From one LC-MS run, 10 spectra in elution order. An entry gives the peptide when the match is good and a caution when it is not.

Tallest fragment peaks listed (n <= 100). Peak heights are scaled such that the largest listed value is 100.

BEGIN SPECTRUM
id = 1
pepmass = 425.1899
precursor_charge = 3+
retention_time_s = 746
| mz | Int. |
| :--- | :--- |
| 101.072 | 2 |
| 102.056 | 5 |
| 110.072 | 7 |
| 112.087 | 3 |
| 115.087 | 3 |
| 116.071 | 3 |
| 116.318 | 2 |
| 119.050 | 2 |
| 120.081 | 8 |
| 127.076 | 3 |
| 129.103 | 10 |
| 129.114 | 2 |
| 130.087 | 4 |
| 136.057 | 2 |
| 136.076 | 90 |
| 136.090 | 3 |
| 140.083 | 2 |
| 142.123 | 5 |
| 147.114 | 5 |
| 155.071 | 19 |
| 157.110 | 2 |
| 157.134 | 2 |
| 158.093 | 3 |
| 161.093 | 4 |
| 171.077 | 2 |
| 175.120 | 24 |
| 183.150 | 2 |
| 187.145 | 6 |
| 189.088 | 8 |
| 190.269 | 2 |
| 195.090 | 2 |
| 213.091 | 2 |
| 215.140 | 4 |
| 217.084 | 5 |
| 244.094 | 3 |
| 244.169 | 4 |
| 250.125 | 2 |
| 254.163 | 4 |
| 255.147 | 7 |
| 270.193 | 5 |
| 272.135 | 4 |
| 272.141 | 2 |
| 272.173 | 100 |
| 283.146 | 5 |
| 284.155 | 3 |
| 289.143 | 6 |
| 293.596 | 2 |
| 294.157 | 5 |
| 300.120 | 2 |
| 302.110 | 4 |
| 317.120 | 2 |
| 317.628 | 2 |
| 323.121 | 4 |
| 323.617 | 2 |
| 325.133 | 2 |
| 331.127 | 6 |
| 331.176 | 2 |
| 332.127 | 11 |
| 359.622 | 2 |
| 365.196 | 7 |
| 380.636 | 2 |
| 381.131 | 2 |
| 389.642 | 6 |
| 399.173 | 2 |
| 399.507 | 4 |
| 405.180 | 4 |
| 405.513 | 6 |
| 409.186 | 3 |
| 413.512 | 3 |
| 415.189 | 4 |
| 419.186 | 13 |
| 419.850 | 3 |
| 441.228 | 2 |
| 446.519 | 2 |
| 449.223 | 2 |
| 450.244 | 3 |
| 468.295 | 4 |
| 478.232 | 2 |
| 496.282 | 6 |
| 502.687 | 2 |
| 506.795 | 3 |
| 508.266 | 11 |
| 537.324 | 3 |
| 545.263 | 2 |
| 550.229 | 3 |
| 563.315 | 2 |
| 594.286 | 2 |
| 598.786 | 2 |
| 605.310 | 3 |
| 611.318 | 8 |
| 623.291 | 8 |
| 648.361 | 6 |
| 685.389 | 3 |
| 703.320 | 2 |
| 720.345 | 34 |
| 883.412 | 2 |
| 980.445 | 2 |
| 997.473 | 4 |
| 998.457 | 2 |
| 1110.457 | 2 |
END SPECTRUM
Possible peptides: none found

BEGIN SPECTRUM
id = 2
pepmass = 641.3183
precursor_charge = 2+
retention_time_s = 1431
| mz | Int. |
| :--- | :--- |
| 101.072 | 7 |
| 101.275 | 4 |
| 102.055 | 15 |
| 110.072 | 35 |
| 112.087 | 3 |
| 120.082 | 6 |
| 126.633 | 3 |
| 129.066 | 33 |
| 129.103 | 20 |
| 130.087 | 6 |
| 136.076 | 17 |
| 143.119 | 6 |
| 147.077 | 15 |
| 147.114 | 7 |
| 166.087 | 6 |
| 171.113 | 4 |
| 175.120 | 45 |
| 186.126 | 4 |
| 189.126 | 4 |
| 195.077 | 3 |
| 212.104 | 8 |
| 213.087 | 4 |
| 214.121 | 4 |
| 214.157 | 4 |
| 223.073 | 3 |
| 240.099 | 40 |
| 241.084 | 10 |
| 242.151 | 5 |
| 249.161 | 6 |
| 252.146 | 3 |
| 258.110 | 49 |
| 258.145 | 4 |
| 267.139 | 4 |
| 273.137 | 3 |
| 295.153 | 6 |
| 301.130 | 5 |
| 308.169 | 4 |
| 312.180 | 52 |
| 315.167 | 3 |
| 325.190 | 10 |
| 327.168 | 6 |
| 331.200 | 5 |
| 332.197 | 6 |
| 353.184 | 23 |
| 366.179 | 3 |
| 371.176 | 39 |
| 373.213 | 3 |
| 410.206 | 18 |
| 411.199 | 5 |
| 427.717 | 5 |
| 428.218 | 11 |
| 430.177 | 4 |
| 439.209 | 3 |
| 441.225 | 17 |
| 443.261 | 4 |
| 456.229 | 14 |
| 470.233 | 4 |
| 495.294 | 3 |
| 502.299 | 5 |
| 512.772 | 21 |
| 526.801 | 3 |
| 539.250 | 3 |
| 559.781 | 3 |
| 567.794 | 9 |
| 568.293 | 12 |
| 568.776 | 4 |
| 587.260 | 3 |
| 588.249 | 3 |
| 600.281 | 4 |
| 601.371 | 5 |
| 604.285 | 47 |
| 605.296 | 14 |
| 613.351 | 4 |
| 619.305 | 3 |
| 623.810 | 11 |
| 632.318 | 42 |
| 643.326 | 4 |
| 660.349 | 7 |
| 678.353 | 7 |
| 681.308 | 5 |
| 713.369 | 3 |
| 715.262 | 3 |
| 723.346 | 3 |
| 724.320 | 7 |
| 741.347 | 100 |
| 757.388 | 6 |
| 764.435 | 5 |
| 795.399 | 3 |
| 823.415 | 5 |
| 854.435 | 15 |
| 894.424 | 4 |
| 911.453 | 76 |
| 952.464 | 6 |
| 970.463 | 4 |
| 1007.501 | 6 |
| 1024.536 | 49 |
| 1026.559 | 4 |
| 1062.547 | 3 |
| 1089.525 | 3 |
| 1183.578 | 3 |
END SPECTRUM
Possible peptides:
1. EQLGIHYEHR (90%)
Elemental formula: C56H84N18O17
Fragment matches: 741.347 is y5, 911.453 is y7, 312.180 is y2, 1024.536 is y8, 258.110 is b2, 604.285 is y4, 175.120 is y1, 632.318 is precursor-H2O^2, 240.099 is b2-H2O, 371.176 is y5^2, 110.072 is immonium H, 353.184 is b3-H2O, 512.772 is y8^2, 410.206 is b4-H2O, 136.076 is immonium Y, 441.225 is y3, 854.435 is y6, 102.055 is a1, 456.229 is y7^2, 568.293 is y9-NH3^2, 428.218 is b4, 241.084 is b2-NH3, 567.794 is y9-H2O^2, 101.072 is immonium Q, 660.349 is b6-H2O, 678.353 is b6, 724.320 is y5-NH3, 952.464 is b8-H2O, 295.153 is y2-NH3, 1007.501 is y8-NH3, 143.119 is int(LG-CO), 242.151 is int(QL), 301.130 is int(HY), 427.717 is y6^2, 823.415 is b7-H2O, 970.463 is b8, 430.177 is int(HYE), 171.113 is int(LG), 894.424 is y7-NH3, 214.157 is int(QL-CO), 1089.525 is b9-H2O, 112.087 is immonium R-NH3, 587.260 is y4-NH3, 273.137 is int(HY-CO)

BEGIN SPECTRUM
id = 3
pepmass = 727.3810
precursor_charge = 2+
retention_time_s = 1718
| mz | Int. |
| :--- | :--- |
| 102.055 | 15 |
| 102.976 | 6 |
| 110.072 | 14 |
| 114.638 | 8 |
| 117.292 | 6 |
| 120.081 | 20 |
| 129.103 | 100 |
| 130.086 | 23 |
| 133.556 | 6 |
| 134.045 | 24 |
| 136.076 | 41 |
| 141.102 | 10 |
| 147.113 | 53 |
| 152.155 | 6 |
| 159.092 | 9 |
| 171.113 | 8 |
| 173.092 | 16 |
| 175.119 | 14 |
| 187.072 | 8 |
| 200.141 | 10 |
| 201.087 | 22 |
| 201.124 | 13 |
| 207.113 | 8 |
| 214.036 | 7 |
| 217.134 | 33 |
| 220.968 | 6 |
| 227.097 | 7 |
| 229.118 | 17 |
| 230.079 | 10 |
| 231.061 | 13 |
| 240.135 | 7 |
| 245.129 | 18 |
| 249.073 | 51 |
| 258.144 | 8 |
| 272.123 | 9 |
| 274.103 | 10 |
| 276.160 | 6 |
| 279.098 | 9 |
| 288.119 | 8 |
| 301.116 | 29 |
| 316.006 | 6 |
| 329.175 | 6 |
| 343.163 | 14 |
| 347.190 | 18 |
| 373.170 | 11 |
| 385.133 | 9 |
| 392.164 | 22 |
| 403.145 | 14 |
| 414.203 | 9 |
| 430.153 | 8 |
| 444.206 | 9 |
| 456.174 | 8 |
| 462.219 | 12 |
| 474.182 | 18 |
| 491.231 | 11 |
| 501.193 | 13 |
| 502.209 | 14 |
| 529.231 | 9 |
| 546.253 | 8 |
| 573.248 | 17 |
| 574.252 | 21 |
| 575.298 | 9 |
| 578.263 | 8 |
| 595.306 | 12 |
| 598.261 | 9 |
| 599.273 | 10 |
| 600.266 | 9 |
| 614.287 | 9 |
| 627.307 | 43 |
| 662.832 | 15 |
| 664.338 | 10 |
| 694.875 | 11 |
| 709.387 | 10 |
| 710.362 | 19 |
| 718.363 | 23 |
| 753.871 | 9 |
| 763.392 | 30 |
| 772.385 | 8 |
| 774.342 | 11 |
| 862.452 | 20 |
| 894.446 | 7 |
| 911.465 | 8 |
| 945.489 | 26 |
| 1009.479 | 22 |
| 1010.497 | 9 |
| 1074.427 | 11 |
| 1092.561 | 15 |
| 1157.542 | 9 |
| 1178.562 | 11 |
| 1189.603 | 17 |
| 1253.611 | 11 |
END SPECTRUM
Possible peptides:
1. KAPFM[Oxidation]VSTIDAEK via the M+1 peak (99%)
Elemental formula: C64H105N15O21S
Fragment matches: 129.103 is y1-H2O, 147.113 is y1, 627.307 is y11^2, 763.392 is y7, 945.489 is y9-CH4SO, 718.363 is precursor-NH3^2, 130.086 is y1-NH3, 1009.479 is y9, 392.164 is int(PFM[Oxidation]), 862.452 is y8, 120.081 is immonium F, 347.190 is y3, 102.055 is immonium E, 1092.561 is y10-CH4SO, 662.832 is y12^2, 462.219 is y4, 595.306 is y11-CH4SO^2, 1253.611 is y11, 694.875 is precursor-CH4SO^2, 491.231 is int(PFM[Oxidation]V), 200.141 is b2, 444.206 is y4-H2O, 575.298 is y5, 258.144 is y2-H2O, 578.263 is int(PFM[Oxidation]VS), 276.160 is y2

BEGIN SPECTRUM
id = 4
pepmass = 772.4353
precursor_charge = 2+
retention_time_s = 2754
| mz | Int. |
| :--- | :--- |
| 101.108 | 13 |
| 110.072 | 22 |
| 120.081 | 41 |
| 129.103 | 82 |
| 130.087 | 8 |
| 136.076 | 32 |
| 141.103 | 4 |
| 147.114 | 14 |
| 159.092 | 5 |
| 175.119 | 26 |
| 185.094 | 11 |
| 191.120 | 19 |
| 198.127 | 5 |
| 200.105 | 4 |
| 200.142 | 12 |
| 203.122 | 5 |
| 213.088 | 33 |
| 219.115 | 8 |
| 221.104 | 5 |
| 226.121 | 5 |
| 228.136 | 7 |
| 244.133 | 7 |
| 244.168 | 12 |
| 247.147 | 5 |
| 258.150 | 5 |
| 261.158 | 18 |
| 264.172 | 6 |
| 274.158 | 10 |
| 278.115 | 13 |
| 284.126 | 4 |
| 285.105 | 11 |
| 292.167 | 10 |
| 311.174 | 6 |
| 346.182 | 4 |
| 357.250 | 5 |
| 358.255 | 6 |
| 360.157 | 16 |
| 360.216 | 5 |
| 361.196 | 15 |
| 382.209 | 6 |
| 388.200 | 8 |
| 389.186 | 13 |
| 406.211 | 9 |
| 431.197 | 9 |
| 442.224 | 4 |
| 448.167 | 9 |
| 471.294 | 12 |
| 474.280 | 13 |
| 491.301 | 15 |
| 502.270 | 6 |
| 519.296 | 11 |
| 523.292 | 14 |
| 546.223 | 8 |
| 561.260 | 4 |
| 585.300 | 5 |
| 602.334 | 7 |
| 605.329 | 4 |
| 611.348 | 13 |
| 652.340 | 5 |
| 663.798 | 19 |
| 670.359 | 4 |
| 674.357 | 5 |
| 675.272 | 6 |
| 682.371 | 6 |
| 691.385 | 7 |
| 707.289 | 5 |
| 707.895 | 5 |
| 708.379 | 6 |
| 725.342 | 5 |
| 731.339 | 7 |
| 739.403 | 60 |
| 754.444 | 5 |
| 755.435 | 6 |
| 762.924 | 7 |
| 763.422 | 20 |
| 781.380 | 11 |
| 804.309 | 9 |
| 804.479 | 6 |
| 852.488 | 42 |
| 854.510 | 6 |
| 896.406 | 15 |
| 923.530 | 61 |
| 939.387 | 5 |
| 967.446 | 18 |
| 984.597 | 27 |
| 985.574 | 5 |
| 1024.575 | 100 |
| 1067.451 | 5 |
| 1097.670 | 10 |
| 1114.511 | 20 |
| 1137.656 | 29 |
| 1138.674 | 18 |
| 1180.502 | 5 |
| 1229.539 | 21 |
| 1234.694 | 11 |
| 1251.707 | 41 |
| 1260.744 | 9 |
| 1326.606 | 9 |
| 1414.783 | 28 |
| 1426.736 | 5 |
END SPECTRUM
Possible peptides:
1. KYNLTAIGAHIWR via the M+1 peak (99%)
Elemental formula: C72H111N21O17
Fragment matches: 1024.575 is y9, 923.530 is y8, 739.403 is y6, 852.488 is y7, 1251.707 is y11, 136.076 is immonium Y, 1137.656 is y10, 1414.783 is y12, 175.119 is y1, 110.072 is immonium H, 763.422 is precursor-NH3^2, 491.301 is a4, 361.196 is y2, 389.186 is b3-NH3, 474.280 is y3, 101.108 is a1, 278.115 is int(YN), 611.348 is y4, 200.142 is int(NL-CO), 519.296 is b4, 1234.694 is y11-NH3, 292.167 is b2, 274.158 is b2-H2O, 406.211 is b3, 388.200 is b3-H2O, 228.136 is int(NL), 691.385 is b6, 762.924 is precursor-H2O^2, 602.334 is b5-H2O, 682.371 is y5, 804.479 is b7, 502.270 is b4-NH3, 264.172 is a2, 707.895 is y12^2, 674.357 is b6-NH3, 159.092 is immonium W

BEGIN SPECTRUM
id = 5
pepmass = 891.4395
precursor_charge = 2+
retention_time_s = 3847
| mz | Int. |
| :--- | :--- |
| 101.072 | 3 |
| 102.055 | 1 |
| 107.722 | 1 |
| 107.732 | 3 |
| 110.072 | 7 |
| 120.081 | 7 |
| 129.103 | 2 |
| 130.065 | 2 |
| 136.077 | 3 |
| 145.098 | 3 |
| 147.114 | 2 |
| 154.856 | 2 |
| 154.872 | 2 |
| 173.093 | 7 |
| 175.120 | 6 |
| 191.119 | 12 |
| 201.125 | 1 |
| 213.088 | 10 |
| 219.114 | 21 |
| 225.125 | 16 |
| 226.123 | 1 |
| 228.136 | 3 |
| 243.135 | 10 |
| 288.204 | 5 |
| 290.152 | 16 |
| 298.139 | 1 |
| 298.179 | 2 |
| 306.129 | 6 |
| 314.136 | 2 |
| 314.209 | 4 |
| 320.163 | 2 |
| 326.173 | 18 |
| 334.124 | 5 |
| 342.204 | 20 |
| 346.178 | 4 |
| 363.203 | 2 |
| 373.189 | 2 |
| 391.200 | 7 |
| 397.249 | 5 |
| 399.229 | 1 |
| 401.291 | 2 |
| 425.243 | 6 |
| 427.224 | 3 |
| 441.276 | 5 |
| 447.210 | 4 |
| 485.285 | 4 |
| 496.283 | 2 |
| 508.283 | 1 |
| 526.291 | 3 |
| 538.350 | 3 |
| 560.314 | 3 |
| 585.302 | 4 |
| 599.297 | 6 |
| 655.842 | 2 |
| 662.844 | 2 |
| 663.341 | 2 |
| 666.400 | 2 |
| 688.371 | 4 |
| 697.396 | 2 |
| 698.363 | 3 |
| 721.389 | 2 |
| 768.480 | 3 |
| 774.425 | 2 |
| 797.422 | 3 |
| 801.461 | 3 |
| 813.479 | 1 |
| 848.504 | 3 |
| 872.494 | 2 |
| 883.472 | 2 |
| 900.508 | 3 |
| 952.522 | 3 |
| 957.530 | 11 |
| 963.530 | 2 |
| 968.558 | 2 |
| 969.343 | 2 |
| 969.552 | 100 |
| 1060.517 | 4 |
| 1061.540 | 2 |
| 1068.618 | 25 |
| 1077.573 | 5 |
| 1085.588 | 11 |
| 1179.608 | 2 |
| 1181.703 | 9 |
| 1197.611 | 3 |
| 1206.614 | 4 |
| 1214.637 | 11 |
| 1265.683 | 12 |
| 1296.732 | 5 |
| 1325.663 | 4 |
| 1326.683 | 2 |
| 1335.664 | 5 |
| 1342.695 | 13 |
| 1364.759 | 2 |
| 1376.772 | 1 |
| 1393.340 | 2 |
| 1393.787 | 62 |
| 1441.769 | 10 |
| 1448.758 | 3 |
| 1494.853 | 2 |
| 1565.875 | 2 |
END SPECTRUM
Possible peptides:
1. M[Oxidation]WLEENN[Deamidated]NTFVVIR (75%)
Fragment matches: 120.081 is immonium F, 175.120 is y1, 306.129 is a2, 1335.664 is y11, 334.124 is b2, 288.204 is y2, 1077.573 is y9, 447.210 is b3, 1206.614 is y10, 848.504 is y7, 1448.758 is y12, 963.530 is y8, 102.055 is immonium E

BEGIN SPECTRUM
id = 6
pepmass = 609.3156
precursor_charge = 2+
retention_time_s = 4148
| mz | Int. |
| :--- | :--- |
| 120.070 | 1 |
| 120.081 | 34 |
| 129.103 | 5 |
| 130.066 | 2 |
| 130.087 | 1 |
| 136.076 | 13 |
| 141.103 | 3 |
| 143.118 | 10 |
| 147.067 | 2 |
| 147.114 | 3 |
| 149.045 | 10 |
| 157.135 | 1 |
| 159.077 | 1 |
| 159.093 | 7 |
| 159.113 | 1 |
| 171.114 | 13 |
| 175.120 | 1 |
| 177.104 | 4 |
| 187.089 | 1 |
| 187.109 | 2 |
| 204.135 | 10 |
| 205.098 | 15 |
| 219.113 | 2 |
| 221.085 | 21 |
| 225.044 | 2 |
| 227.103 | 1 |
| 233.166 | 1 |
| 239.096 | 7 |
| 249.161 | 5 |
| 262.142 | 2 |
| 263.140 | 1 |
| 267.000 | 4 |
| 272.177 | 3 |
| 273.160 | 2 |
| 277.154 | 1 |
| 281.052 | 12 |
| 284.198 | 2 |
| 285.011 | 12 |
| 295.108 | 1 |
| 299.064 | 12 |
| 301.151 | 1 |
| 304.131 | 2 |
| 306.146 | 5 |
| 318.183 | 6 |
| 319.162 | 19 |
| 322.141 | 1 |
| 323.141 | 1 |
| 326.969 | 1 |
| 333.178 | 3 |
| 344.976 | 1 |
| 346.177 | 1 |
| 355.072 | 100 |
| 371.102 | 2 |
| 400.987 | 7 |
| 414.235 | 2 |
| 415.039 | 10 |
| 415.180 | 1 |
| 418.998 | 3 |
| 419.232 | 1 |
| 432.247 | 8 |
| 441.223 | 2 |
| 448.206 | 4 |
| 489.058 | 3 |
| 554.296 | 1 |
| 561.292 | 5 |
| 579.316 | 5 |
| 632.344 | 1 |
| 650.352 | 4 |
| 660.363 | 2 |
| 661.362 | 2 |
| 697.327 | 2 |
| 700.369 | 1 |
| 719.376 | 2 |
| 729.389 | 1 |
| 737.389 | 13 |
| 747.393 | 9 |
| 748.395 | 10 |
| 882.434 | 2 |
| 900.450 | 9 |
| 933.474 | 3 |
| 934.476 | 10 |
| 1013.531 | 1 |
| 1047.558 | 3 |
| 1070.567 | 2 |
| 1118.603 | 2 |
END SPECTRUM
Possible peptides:
1. FGLYSAFLN[Deamidated]GK (99%)
Elemental formula: C59H84N12O16
Fragment matches: 120.081 is immonium F, 319.162 is y3, 205.098 is b2, 737.389 is y7, 136.076 is immonium Y, 204.135 is y2, 900.450 is y8, 432.247 is y4, 318.183 is b3, 579.316 is y5, 306.146 is int(SAF), 129.103 is y1-H2O, 177.104 is a2, 650.352 is y6, 147.114 is y1, 187.109 is y2-NH3, 719.376 is y7-H2O, 304.131 is int(YSA-H2O), 414.235 is y4-H2O, 882.434 is y8-H2O, 419.232 is int(SAFL), 322.141 is int(YSA), 130.087 is y1-NH3, 301.151 is y3-H2O, 1013.531 is y9, 187.089 is b2-H2O

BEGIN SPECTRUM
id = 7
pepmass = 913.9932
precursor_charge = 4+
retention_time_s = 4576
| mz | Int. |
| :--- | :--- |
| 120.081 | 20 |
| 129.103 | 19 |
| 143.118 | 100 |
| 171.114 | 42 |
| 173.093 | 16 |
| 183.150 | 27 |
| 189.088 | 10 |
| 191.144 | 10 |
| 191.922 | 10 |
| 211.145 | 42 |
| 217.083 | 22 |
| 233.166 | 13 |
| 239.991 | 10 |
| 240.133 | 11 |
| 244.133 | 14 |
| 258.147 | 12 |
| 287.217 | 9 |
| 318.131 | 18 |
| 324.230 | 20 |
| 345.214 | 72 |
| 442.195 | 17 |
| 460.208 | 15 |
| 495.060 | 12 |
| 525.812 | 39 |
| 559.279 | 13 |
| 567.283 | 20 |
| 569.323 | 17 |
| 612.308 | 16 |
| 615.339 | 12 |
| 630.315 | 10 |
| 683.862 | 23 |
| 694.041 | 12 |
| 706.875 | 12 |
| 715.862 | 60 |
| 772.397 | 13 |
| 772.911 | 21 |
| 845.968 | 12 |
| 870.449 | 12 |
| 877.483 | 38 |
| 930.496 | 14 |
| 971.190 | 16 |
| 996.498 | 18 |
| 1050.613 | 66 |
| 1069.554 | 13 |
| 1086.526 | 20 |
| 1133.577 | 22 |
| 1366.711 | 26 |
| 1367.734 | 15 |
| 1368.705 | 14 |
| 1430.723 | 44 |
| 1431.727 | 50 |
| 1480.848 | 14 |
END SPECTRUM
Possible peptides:
1. GISETAAIFAGVDVTKEPIPIIPTVHYNM[Oxidation]GGIPTK (90%)
Elemental formula: C166H266N40O50S
Fragment matches: 143.118 is a2, 345.214 is y3, 715.862 is y13^2, 1431.727 is y13 13C, 1430.723 is y13, 171.114 is b2, 211.145 is int(PI), 877.483 is y16^2, 183.150 is int(PI-CO), 683.862 is y13-CH4SO^2, 217.083 is int(SE), 120.081 is immonium F, 567.283 is y10^2, 324.230 is int(IPI), 129.103 is y1-H2O, 996.498 is y9, 318.131 is int(SET), 173.093 is int(TA), 612.308 is b7-H2O, 244.133 is int(TAA), 559.279 is b6, 1069.554 is y10-CH4SO, 772.397 is y14^2, 258.147 is b3, 240.133 is b3-H2O, 630.315 is b7, 189.088 is int(SE-CO)

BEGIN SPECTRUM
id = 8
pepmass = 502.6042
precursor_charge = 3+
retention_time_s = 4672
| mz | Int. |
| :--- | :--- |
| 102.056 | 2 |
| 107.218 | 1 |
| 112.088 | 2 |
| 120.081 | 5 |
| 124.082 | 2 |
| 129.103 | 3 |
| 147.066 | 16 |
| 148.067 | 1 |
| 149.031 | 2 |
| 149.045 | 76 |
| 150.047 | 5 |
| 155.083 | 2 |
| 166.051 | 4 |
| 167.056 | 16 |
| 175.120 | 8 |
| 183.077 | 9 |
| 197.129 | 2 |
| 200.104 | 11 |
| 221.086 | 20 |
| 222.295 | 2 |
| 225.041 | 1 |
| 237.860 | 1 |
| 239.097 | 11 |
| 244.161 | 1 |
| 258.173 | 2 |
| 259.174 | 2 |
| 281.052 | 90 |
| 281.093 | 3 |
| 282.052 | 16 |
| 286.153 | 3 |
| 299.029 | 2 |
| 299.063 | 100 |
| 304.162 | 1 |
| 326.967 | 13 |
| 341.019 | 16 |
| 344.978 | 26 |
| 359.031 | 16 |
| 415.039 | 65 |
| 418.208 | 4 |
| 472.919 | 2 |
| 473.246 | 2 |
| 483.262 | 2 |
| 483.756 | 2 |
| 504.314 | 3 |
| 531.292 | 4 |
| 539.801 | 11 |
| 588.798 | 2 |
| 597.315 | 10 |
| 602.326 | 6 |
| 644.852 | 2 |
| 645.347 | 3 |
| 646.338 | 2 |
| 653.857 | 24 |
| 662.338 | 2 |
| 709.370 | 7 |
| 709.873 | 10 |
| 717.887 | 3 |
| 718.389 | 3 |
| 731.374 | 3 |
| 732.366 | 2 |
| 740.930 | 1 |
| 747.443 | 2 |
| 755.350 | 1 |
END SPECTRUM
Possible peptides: unidentified

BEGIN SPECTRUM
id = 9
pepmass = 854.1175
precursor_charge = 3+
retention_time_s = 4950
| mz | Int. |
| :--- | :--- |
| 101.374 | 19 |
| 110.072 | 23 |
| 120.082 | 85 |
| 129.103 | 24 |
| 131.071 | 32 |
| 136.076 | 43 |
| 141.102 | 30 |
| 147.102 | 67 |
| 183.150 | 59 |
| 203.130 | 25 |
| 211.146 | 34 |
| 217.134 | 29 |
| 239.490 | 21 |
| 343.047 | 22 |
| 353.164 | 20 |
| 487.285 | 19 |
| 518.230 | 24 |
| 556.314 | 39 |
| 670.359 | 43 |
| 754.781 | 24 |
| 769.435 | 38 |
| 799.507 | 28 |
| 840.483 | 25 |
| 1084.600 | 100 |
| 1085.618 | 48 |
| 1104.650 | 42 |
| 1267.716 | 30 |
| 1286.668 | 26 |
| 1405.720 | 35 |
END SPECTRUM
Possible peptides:
1. QVETNLQTVFISDPFAVNPVNAR via the M+1 peak (90%)
Elemental formula: C114H179N31O36
Fragment matches: 1084.600 is y10, 120.082 is immonium F, 670.359 is y6, 556.314 is y5, 769.435 is y7, 1286.668 is y12, 840.483 is y8

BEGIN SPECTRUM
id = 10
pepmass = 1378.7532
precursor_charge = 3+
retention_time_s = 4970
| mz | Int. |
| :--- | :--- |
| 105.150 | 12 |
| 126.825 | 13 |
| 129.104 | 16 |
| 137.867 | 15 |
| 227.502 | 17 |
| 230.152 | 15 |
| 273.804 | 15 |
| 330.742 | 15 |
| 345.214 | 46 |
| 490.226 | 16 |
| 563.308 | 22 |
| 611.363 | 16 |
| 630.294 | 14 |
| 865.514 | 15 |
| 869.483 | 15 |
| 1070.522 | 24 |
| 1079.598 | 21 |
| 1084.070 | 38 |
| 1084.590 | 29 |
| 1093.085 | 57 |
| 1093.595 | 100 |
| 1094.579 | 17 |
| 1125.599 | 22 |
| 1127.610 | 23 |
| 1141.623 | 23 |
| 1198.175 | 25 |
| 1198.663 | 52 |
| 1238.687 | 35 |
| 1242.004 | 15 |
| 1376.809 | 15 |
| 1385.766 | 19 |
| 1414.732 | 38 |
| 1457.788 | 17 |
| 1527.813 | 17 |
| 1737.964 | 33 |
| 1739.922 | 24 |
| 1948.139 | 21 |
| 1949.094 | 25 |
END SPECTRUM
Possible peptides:
1. ERLPGISETAAIFAGVDVTKEPIPIIPTVHYNMGGIPTK via the M+2 peak (60%)
Fragment matches: 1093.595 is b21^2 13C, 1093.085 is b21^2, 345.214 is y3, 1084.070 is b21-H2O^2, 1414.732 is y13, 1238.687 is b12, 1737.964 is y16, 1084.590 is b21-NH3^2, 1198.175 is b23^2, 1141.623 is b22^2, 563.308 is b11^2, 1125.599 is b11, 1385.766 is b13, 1527.813 is y14, 129.104 is y1-H2O, 230.152 is y2-H2O, 869.483 is y16^2

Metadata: Sample origin: Saccharomyces cerevisiae. The enzyme used for digestion was trypsin. The peptide ions were fragmented by HCD.